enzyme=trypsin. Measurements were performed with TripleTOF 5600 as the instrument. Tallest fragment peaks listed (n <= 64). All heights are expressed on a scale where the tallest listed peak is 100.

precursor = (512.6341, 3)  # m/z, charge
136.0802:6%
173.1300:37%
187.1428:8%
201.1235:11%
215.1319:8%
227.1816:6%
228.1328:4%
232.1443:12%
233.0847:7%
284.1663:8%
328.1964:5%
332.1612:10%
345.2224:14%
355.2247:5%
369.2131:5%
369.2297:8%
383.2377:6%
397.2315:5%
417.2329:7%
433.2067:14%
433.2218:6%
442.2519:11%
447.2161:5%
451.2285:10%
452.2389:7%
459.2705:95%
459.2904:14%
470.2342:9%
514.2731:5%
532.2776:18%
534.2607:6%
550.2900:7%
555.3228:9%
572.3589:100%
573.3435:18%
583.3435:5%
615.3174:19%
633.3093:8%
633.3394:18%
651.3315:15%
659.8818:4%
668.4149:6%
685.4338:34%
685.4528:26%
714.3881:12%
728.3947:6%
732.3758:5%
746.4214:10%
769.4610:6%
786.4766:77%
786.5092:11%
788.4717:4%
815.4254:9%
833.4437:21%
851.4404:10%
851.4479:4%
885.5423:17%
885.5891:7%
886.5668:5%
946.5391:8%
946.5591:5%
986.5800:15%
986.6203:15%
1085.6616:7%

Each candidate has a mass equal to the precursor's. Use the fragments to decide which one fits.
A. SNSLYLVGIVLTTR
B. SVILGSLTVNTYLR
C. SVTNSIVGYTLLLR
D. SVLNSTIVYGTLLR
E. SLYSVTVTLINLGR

E fits best. Matching b and y ions: 0 for A, 0 for B, 0 for C, 0 for D and 13 for E.

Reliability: very strong
Peak annotations:
173.1300 → a2
201.1235 → b2
228.1328 → internal IN
232.1443 → y2
328.1964 → y3-NH3
345.2224 → y3
433.2067 → b4-H2O
459.2705 → y4
532.2776 → b5-H2O
550.2900 → b5
555.3228 → y5-NH3
572.3589 → y5
651.3315 → b6
659.8818 → y12-NH3++
668.4149 → y6-NH3
685.4338 → y6
769.4610 → y7-NH3
786.4766 → y7
833.4437 → b8-H2O
851.4479 → b8
885.5423 → y8
946.5391 → b9-H2O
986.5800 → y9
1085.6616 → y10